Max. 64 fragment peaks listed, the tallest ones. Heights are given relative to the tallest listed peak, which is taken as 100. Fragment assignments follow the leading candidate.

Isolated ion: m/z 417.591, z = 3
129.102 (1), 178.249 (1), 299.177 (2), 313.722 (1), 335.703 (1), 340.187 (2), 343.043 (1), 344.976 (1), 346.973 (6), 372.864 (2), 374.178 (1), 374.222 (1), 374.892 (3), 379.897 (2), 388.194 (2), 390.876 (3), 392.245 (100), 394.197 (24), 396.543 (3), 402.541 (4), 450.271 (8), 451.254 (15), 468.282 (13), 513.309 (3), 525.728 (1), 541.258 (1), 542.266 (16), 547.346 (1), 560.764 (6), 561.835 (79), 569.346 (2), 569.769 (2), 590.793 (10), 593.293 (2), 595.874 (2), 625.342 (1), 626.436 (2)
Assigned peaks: 392.25 y6²⁺; 513.31 y8²⁺ +IE; 561.84 y9²⁺ +P; 374.89 y9³⁺; 468.28 b4; 450.27 b4-H2O; 451.25 b4-NH3; 340.19 internal PIE
Putative peptide: KPIEPRRELL, fairly confident, 90%
Mods: none
Elemental formula: C56H99N17O15
Monoisotopic mass: 1249.7507 Da
Matched intensity: 68%
Protein: Hematopoietic SH2 domain-containing protein (HSH2D, Q96JZ2)
Organism: Homo sapiens
Order taken from the database: I3-E4, P5-L10

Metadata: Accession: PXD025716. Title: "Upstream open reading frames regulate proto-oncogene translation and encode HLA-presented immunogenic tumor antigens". The specimen is from Homo sapiens. Experimental condition: material: CD34-enriched hematopoietic progenitor cells from mobilized blood; clinical group: benign (no hematological malignancy); extract: HLA class I peptides (W6/32 immunoaffinity); method: nano-LC-MS/MS, Orbitrap Fusion Lumos, CID, positive. Which protease was used? None; the peptides were measured undigested. Fragmentation type: CID.